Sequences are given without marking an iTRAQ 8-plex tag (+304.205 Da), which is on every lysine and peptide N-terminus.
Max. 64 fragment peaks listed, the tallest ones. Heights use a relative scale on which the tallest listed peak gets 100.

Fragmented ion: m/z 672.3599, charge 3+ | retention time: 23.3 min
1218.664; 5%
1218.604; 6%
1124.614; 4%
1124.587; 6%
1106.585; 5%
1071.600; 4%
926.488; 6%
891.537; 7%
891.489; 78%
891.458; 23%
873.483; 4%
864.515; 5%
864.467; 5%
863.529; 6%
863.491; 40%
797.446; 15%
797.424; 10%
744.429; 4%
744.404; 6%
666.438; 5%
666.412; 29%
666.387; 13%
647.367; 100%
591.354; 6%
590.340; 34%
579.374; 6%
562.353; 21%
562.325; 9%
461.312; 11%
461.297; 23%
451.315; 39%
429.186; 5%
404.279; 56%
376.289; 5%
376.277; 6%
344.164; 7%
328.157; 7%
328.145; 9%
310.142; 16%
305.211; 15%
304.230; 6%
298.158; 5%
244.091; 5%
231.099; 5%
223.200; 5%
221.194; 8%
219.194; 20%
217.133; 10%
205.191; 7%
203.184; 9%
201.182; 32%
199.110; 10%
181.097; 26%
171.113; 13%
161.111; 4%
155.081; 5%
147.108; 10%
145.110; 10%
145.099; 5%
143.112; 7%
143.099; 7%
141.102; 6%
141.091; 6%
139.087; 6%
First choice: VGEGPFPTEMSQK
Certainty: 99%
Close rivals: none
PTMs: only the fixed ones
Error: -3.8 ppm
Share of listed intensity explained: 66%
Backbone bonds with an ion: 11 of 12
Taxon: Thermococcus eurythermalis
Peak labels:
ion	m/z
b4	647.367
b6	891.489
b1	404.279
a6	863.491
y1	451.315
b3	590.340
y3	666.412
internal PT-H2O	181.097
b2	461.297
a3	562.353
internal PTE-H2O	310.142
tag ion	305.211
y4	797.446
internal PT-CO	171.113
internal PT	199.110
internal PTE	328.145
y7	1124.587
y2	579.374
y5	926.488
b9	1218.604
a1	376.289
internal TE	231.099
internal GP	155.081
internal GEG	244.091
y7-H2O	1106.585
b5	744.429
b6-H2O	873.483
b8-H2O	1071.600

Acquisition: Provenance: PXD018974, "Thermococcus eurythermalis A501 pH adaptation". Origin (species): Thermococcus eurythermalis. The proteome of the piezophilic hyperthermophilic archaeon Thermococcus eurythermalis A501 was profiled to study cross-stress adaptation. This dataset covers pH adaptation: cells grown at low pH (pH 4) or high pH (pH 9), compared with optimal conditions (85°C, pH 7, 2.3% NaCl), with four replicate cultures per condition quantified by 8-plex iTRAQ. Sample conditions: strain: A501; material: cells; medium: Thermococcales rich medium; time: mid-exponential phase; mixed conditions: pH 4, pH 7 (control), pH 9; genome: CP008887-CP008888. Digested with trypsin. Acquisition instrument: TripleTOF 5600.